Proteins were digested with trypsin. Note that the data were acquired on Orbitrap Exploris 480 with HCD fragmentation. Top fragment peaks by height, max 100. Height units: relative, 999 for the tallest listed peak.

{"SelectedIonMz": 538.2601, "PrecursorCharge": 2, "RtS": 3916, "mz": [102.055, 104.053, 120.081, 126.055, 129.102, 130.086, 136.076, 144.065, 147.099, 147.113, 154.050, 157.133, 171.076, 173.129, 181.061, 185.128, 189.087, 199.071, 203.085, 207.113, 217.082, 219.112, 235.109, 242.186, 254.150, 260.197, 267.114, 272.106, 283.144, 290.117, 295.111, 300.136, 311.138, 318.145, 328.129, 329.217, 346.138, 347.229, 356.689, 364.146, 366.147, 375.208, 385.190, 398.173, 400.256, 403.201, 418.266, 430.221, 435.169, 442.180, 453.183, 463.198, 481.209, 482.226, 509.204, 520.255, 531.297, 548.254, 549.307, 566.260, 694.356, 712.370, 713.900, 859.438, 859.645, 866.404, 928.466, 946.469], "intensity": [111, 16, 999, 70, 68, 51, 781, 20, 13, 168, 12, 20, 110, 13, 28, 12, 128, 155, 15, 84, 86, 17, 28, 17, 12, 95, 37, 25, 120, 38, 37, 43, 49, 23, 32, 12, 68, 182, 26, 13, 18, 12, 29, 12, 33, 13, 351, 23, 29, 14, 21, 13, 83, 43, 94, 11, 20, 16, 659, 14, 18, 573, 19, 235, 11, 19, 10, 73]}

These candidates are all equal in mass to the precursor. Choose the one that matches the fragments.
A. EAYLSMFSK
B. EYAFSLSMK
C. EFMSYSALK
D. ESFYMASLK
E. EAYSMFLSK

Choice D (ESFYMASLK). b and y ions matched to peaks: 5 for A, 5 for B, 4 for C, 12 for D and 6 for E.

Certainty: 99%
Labelled peaks: 147.113 [y1], 260.197 [y2], 347.229 [y3], 418.266 [y4], 549.307 [y5], 712.370 [y6], 356.689 [y6 2+], 859.438 [y7], 430.221 [y7 2+], 946.469 [y8], 217.082 [b2], 364.146 [b3], 129.102 [y1-H2O], 130.086 [y1-NH3], 242.186 [y2-H2O], 329.217 [y3-H2O], 400.256 [y4-H2O], 531.297 [y5-H2O], 694.356 [y6-H2O], 928.466 [y8-H2O], 199.071 [b2-H2O], 346.138 [b3-H2O], 509.204 [b4-H2O], 102.055 [a1], 189.087 [a2], 203.085 [int(MA)], 207.113 [int(SF-CO)], 235.109 [int(SF)], 267.114 [int(YM-CO)], 272.106 [int(MAS-H2O)], 283.144 [int(FY-CO)], 290.117 [int(MAS)], 295.111 [int(YM)], 311.138 [int(FY)], 366.147 [int(YMA)], 398.173 [int(SFY)], 403.201 [int(MASL)], 442.180 [int(FYM)], 453.183 [int(YMAS)], 104.053 [immonium M], 120.081 [immonium F], 136.076 [immonium Y]